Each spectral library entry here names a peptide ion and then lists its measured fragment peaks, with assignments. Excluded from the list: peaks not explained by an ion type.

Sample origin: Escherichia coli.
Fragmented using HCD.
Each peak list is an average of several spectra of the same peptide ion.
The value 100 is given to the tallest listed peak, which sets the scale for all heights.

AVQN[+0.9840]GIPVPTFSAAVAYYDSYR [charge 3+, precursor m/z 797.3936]
120.08 42 imm(F)
136.07 27 imm(Y)
143.12 20 a2+
175.12 23 y1+
199.11 10 int(PT)
228.13 10 int(VQ)
244.09 16 int(QN[+0.9840])
268.16 18 int(GIP)
286.14 12 int(N[+0.9840]GI)
299.17 18 b3+
301.11 8 int(QN[+0.9840]G)
397.17 9 b4-NH3+
414.20 11 b4+
425.21 31 y3+
471.22 12 b5+
540.24 15 y4+
556.31 10 a6+
575.28 12 int(PTFSAA)
584.30 28 b6+
703.30 35 y5+
780.42 30 b8+
866.36 75 y6+
937.39 100 y7+
1036.46 43 y8+
1107.50 33 y9+
1178.54 15 y10+
1265.57 16 y11+
1610.74 11 y14+
Chance of being right: 99%

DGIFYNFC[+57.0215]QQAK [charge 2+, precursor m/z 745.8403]
120.08 73 imm(F)
129.10 21 y1-H2O+
130.09 13 y1-NH3+
136.08 100 imm(Y)
147.11 19 y1+
173.06 9 b2+
218.15 10 y2+
258.15 33 a3+
283.15 32 int(FY-CO)
286.14 73 b3+
289.10 7 int(C[+57.0215]Q)
311.14 10 int(FY)
328.20 10 y3-H2O+
329.18 9 y3-NH3+
346.21 12 y3+
417.16 9 int(C[+57.0215]QQ)
433.21 9 b4+
457.24 7 y4-NH3+
474.27 10 y4+
634.30 31 y5+
781.37 25 y6+
878.38 11 y7-NH3+
895.42 50 y7+
1058.48 44 y8+
1205.55 30 y9+
Chance of being right: 99%

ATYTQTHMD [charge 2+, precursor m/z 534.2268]
173.09 50 b2+
265.09 9 y2+
318.14 15 b3-H2O+
366.65 7 y6++
370.15 9 int(THM)
402.14 56 y3+
439.18 12 y7-H2O++
448.18 7 y7++
468.22 15 int(TQTH)
489.70 9 y8-H2O++
503.19 41 y4+
613.24 18 y5-H2O+
614.22 18 y5-NH3+
631.25 30 y5+
714.29 10 y6-H2O+
732.30 100 y6+
877.35 17 y7-H2O+
895.36 66 y7+
996.41 8 y8+
Chance of being right: 99%

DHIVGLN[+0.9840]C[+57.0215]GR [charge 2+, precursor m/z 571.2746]
110.07 28 imm(H)
112.09 5 imm(R-NH3)
143.12 2 int(GL-CO)
158.09 6 y1-NH3+
171.11 2 int(GL)
175.12 25 y1+
185.17 4 int(IV-CO)
213.16 9 int(IV)
215.11 2 y2-NH3+
223.16 9 int(HI-CO)
225.10 21 a2+
232.14 3 y2+
235.08 10 b2-H2O+
248.07 2 int(N[+0.9840]C[+57.0215]-CO)
251.15 4 int(HI)
253.09 100 b2+
276.07 2 int(N[+0.9840]C[+57.0215])
338.18 3 a3+
348.17 4 b3-H2O+
366.18 19 b3+
375.14 5 y3-NH3+
392.17 45 y3+
490.17 5 y4-NH3+
507.20 13 y4+
620.28 2 y5+
660.28 3 y6-NH3+
677.30 17 y6+
759.35 2 y7-NH3+
776.37 26 y7+
889.46 14 y8+
Chance of being right: 99%

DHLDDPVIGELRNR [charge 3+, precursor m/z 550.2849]
110.07 18 imm(H)
169.13 4 int(PV-CO)
175.12 10 y1+
197.13 4 int(PV)
225.10 30 a2+
235.08 9 b2-H2O+
253.09 100 b2+
279.68 4 y4++
366.18 16 b3+
481.20 7 b4+
511.94 4 y13+++
518.80 4 y9-NH3++
527.31 58 y9++
544.28 3 precursor-H2O+++
584.82 13 y10++
596.23 12 b5+
642.34 22 y11++
698.88 30 y12++
727.38 11 y6-NH3+
744.41 5 y6+
792.35 4 b7+
840.47 6 y7-NH3+
857.50 3 y7+
Chance of being right: 99%